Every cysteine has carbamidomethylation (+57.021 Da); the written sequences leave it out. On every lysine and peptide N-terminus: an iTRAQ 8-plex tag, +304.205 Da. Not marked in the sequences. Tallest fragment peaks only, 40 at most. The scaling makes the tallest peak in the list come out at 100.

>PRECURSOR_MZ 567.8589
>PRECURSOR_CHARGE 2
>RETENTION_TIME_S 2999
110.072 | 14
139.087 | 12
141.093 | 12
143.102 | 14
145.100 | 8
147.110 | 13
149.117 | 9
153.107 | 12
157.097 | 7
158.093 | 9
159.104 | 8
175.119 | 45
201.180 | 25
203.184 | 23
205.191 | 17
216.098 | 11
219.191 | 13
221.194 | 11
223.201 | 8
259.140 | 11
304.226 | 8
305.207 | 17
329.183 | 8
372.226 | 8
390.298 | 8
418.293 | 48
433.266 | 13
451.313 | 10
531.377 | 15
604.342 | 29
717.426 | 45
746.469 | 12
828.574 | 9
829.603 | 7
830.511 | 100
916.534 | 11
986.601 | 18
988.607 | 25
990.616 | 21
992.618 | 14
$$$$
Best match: LISQLTR (probable, 95%)
Elemental formula: C43[13C]7H91N14[15N]O14
Precursor error: -3.8 ppm
Share of listed intensity explained: 34%
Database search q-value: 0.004
Precursor neutral mass: 1133.703 Da
Peaks accounted for: 158.093 (y(1)-NH3); 175.119 (y(1)); 259.140 (y(2)-NH3); 329.183 (int ISQ); 372.226 (y(3)-NH3); 390.298 (a(1)); 418.293 (b(1)); 531.377 (b(2)); 604.342 (y(5)); 717.426 (y(6)); 746.469 (b(4))

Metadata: Sample species: Sus scrofa domesticus. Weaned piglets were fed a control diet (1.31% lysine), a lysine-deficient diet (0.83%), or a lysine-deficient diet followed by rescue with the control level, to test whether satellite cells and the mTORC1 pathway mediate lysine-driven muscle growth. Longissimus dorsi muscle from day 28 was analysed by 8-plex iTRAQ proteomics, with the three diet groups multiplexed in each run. Experimental condition: run type: fraction series; strain: Duroc x Landrace x Large White crossbred; material: longissimus dorsi skeletal muscle; multiplexed diets: control (1.31% lysine), lysine deficiency (0.83% lysine), lysine rescue, pooled reference; fraction: 14. For digestion, trypsin was used. The mass spectrometer used was Orbitrap Fusion, with HCD as the fragmentation method.